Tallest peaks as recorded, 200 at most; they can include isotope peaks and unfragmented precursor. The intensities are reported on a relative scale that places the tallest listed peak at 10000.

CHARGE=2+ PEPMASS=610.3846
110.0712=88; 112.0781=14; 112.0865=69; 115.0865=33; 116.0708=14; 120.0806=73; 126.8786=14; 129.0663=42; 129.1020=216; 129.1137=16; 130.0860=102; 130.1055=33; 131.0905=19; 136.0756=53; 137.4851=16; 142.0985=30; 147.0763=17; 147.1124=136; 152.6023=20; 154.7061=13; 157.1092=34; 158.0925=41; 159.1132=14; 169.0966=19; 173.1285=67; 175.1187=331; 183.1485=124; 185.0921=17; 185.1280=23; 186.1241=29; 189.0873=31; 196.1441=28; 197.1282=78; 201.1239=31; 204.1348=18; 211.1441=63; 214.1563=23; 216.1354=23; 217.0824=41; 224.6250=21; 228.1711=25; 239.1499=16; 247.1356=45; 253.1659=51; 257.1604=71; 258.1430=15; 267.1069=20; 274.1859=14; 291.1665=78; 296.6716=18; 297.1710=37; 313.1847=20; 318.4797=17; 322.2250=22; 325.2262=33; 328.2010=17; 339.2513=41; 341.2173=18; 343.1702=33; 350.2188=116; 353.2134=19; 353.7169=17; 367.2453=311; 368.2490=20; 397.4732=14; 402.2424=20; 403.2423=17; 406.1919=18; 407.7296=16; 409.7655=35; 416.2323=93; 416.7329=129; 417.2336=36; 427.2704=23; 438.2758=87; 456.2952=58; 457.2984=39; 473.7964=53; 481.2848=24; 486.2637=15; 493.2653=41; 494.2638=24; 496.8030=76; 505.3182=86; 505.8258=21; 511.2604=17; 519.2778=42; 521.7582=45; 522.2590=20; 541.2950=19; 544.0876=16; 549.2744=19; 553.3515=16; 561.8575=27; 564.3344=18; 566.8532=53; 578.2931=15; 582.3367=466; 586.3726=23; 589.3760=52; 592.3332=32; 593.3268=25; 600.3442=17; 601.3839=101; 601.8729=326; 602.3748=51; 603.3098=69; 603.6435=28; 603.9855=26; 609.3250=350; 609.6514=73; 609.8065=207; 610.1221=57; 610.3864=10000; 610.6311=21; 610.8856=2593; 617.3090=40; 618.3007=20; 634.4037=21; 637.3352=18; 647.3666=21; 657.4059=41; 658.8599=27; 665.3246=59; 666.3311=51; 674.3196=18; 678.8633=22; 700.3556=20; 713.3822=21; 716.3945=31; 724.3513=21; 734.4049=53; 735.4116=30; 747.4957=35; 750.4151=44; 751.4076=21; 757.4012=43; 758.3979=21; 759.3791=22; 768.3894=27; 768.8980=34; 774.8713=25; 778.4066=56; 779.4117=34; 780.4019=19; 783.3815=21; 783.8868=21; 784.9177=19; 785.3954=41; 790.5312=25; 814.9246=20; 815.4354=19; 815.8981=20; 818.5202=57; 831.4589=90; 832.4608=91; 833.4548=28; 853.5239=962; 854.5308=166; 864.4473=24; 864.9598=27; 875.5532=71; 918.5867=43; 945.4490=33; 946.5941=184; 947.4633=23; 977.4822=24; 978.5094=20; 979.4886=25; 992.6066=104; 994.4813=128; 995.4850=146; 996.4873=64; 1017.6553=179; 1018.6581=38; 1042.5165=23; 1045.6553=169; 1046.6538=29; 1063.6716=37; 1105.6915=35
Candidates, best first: {"PLRPVALAGAVR": 0.99}
Formula: C55H98N18O13
Calculated mass: 1218.7561 Da
Precursor mass error: -1.2 ppm
Bonds covered: 10 of 11
Source protein: Hyaluronan and proteoglycan link protein 4 (Hapln4, Q80WM4)
Location: 278-289
Taxon: Mus musculus
Residues the ladder does not order: P4-V5
Fragment annotation:
| m/z | ion |
|---|---|
| 610.3864 | precursor(2+) |
| 610.8856 | precursor(2+) iso1 |
| 853.5239 | y9 |
| 175.1187 | y1 |
| 601.8729 | precursor-NH3(2+) |
| 367.2453 | b3 |
| 946.5941 | b10 |
| 1017.6553 | a11 |
| 1045.6553 | b11 |
| 854.5308 | y9 iso1 |
| 183.1485 | a2 |
| 350.2188 | b3-NH3 |
| 992.6066 | y10-NH3 |
| 601.3839 | precursor-H2O(2+) |
| 438.2758 | b9(2+) |
| 505.3182 | y10(2+) |
| 197.1282 | internal-PV |
| 496.8030 | y10-NH3(2+) |
| 875.5532 | b9 |
| 257.1604 | y2-NH3 |
| 112.0865 | imm(R-NH3) |
| 211.1441 | b2 |
| 818.5202 | b8 |
| 473.7964 | b10(2+) |
| 602.3748 | precursor-NH3(2+) iso1 |
| 918.5867 | a10 |
| 129.0663 | internal-AG |
| 657.4059 | y7 |
| 158.0925 | y1-NH3 |
| 339.2513 | a3 |
| 1018.6581 | a11 iso1 |
| 747.4957 | b7 |
| 409.7655 | b8(2+) |
| 1105.6915 | y11-NH3 |
| 157.1092 | y1-H2O |
| 1046.6538 | b11 iso1 |
| 561.8575 | y11(2+) |
| 790.5312 | a8 |
| 185.1280 | internal-AL |
| 427.2704 | y9(2+) |
| 586.3726 | y6 |
| 634.4037 | b6 |
| 402.2424 | y4 |
| 368.2490 | b3 iso1 |
| 328.2010 | y3-NH3 |
| 129.1137 | imm(R) |
| 553.3515 | y11-NH3(2+) |
| 274.1859 | y2 |

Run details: Species in the dataset: Homo sapiens and Mus musculus. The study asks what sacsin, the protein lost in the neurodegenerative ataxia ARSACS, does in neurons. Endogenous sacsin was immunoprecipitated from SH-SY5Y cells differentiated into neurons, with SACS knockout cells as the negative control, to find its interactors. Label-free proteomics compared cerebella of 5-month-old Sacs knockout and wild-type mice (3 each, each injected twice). Mouse cerebellum lysed in 8 M urea, in-solution trypsin digestion, label-free nLC-ESI-MS/MS on Orbitrap Exploris 480; sacsin immunoprecipitation eluates from differentiated SH-SY5Y cells analysed on Q Exactive HF. Conditions of this sample: strain: C57BL/6; material: cerebellum; genotype: wild type; extract: whole tissue lysate (8 M urea); method: Orbitrap Exploris 480. Digested with trypsin. Fragmentation = HCD.